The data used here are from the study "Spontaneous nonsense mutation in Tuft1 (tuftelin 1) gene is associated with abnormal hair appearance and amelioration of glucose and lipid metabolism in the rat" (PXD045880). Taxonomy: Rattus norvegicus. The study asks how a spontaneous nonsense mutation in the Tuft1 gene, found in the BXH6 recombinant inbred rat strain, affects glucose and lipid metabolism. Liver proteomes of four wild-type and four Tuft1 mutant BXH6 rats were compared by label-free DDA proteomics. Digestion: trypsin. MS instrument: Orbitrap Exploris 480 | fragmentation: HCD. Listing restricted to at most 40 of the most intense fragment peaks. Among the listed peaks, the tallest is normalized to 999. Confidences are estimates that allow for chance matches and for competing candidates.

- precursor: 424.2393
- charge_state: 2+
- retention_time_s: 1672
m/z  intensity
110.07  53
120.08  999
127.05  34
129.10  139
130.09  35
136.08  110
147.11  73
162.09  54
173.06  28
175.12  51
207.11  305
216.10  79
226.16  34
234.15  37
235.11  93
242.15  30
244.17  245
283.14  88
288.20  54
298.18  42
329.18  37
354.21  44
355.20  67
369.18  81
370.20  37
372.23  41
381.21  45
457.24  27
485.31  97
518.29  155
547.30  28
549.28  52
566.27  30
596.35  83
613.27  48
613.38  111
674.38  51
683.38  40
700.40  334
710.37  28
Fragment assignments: 120.08 imm F, 129.10 y1-H2O, 130.09 y1-NH3, 147.11 y1, 207.11 a2, 216.10 int. SQ, 226.16 y2-H2O, 235.11 b2, 242.15 int. QI, 244.17 y2, 329.18 int. SQI, 354.21 y3-H2O, 355.20 y3-NH3, 372.23 y3, 457.24 int. SQIQ, 485.31 y4, 596.35 y5-NH3, 683.38 y6-NH3, 700.40 y6
Match: FSQIQPK
Confidence: 0.99
Mods: none
Calculated mass: 846.4600 Da
Precursor error: +4.8 ppm
Explained intensity: 70%
Backbone bonds with an ion: 6 of 6
Protein: Acetoacetyl-CoA synthetase (Aacs, Q9JMI1)
Residues: 196-202
Species: Rattus norvegicus
Order not shown by the fragments: none